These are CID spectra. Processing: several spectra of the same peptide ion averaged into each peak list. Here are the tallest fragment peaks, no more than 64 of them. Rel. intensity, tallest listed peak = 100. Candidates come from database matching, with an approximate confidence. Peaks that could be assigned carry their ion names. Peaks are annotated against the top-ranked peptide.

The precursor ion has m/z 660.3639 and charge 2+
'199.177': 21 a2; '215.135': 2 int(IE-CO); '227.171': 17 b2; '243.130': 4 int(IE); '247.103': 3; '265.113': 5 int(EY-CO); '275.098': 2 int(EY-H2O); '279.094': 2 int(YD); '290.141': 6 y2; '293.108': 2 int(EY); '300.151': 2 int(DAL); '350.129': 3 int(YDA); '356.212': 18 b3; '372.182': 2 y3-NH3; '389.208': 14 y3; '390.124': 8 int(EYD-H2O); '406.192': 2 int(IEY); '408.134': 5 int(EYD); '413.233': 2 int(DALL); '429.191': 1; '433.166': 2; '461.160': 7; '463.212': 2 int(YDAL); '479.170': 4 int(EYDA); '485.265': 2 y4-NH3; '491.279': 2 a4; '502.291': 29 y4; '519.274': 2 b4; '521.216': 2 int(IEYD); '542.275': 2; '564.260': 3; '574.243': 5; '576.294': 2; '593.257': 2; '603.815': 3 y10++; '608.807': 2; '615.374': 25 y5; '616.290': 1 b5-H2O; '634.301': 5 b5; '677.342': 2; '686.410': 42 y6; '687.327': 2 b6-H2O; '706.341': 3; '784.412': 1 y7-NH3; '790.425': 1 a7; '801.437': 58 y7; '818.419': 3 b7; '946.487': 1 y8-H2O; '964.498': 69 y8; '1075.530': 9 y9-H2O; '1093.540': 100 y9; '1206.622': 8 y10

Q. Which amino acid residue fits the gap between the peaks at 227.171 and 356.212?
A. Difference 129.041, in line with glutamate (E) (residue mass 129.043).

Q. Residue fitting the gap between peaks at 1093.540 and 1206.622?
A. Gap: 113.082 | Match: leucine or isoleucine (L/I) | Residue mass: 113.084

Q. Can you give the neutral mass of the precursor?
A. Taking the proton mass 1.00728 off the m/z and then multiplying by 2 gives 1318.713 Da.

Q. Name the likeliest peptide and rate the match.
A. LIEYDALLVDR
Assignment confidence: 99%
Could also be: none found

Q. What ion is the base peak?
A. m/z: 1093.540 | Ion: y9 | Description: the last 9 residues (EYDALLVDR), charge 1+

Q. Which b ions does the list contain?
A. b2, b3, b4, b5 and b7.